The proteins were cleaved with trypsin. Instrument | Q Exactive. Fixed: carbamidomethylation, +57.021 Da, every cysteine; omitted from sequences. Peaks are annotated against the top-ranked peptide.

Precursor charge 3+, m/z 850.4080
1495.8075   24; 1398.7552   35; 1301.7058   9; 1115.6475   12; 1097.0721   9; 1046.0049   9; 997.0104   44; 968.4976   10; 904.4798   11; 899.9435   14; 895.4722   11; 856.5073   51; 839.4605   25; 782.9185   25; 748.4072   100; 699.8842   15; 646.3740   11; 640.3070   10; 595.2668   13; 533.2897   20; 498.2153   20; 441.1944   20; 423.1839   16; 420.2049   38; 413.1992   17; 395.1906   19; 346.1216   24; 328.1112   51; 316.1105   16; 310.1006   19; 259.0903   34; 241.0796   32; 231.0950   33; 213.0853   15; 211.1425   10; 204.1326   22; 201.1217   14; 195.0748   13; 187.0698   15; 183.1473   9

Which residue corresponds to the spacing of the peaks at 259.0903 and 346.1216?
Here the gap is 87.0313, a match for serine (S) with its residue mass of 87.0320.

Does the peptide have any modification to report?
Yes, this peptide has phosphorylation on S9.

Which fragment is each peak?
204.1326: y2 +GK, 420.2049: y4 +SE, 533.2897: y5 +L, 646.3740: y6 +L, 856.5073: y8 +PL, 1115.6475: y10 +MK, 1301.7058: y12 +GE, 1398.7552: y13 +P, 699.8842: y13²⁺, 1495.8075: y14 +P, 748.4072: y14²⁺, 1046.0049: y19²⁺, 259.0903: b2 +EE, 346.1216: b3 +S, 782.9185: y15-H3PO4²⁺, 839.4605: y16-H3PO4²⁺, 968.4976: y18-H3PO4²⁺, 997.0104: y19-H3PO4²⁺, 1097.0721: y21-H3PO4²⁺, 241.0796: b2-H2O, 328.1112: b3-H2O, 441.1944: b4-H2O, 498.2153: b5-H2O, 231.0950: a2, 183.1473: int(PL-CO), 187.0698: int(GE), 201.1217: int(SL), 211.1425: int(PL), 316.1105: int(GEE), 640.3070: int(PPGEMK)

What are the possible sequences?
EESLGEELS[Phospho]PPGEMKPLLLSEGK - 99%